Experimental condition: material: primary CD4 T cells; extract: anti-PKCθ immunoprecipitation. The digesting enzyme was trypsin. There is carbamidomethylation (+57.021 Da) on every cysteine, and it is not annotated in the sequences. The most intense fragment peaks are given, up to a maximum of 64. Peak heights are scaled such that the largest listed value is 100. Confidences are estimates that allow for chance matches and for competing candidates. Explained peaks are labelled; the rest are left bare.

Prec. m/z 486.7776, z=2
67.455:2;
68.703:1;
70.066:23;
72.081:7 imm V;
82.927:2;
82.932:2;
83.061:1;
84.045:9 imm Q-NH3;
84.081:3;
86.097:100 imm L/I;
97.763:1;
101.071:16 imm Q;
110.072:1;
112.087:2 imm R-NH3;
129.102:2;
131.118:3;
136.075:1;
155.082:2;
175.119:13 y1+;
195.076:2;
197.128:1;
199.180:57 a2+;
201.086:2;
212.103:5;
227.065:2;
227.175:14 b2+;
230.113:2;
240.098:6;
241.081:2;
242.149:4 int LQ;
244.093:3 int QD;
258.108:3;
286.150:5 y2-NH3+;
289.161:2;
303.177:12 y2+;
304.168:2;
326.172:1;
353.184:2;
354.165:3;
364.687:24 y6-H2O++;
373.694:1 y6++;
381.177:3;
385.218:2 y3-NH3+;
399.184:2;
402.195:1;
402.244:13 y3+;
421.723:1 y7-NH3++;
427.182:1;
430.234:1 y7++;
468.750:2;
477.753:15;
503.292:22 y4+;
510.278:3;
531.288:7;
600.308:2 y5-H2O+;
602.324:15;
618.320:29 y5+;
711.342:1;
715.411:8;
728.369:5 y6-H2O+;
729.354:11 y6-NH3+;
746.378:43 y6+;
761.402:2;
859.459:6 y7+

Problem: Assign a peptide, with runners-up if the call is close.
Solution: LLQDTVQR
Assignment confidence: 0.99
Close rivals: n/a

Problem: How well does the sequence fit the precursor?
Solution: The calculated m/z equals 486.7773; accordingly, the error equals +0.7 ppm.

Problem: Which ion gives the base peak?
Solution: The signal at m/z 86.097 is annotated imm L/I: the immonium ion of leucine or isoleucine.

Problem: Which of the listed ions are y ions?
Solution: y1, y2, y3, y4, y5, y6 and y7.